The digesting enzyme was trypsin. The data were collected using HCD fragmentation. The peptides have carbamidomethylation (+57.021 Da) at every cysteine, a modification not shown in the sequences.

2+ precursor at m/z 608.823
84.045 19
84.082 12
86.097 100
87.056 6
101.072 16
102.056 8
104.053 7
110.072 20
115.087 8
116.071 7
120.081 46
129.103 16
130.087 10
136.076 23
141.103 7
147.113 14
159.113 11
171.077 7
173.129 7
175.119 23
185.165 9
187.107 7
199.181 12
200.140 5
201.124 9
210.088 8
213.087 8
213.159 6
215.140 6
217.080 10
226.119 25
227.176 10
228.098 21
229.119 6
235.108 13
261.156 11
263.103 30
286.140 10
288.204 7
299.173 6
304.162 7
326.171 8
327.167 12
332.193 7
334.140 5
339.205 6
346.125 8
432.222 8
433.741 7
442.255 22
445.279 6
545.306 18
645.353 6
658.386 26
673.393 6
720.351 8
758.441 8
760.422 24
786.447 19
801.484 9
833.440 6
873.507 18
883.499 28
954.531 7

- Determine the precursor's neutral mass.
  By the relation M = (m/z − 1.00728) × 2, M is 1215.631 Da.

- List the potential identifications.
  FDAPQIIQER
Certainty: near certain, 99%
Other candidates: nothing close

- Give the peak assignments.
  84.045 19 immonium E-H2O
84.082 12 none
86.097 100 immonium L/I
87.056 6 none
101.072 16 immonium Q
102.056 8 immonium E
104.053 7 none
110.072 20 none
115.087 8 none
116.071 7 none
120.081 46 immonium F
129.103 16 none
130.087 10 none
136.076 23 none
141.103 7 none
147.113 14 none
159.113 11 none
171.077 7 none
173.129 7 none
175.119 23 y1
185.165 9 none
187.107 7 none
199.181 12 int. II-CO
200.140 5 none
201.124 9 none
210.088 8 none
213.087 8 none
213.159 6 none
215.140 6 none
217.080 10 none
226.119 25 int. PQ
227.176 10 int. II
228.098 21 none
229.119 6 none
235.108 13 a2
261.156 11 none
263.103 30 b2
286.140 10 none
288.204 7 none
299.173 6 none
304.162 7 y2
326.171 8 none
327.167 12 none
332.193 7 none
334.140 5 b3
339.205 6 int. PQI
346.125 8 none
432.222 8 y3
433.741 7 y7-NH3 2+
442.255 22 y7 2+
445.279 6 none
545.306 18 y4
645.353 6 none
658.386 26 y5
673.393 6 none
720.351 8 none
758.441 8 none
760.422 24 none
786.447 19 y6
801.484 9 none
833.440 6 none
873.507 18 none
883.499 28 y7
954.531 7 y8

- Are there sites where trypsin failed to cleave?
  Missed cleavages: none.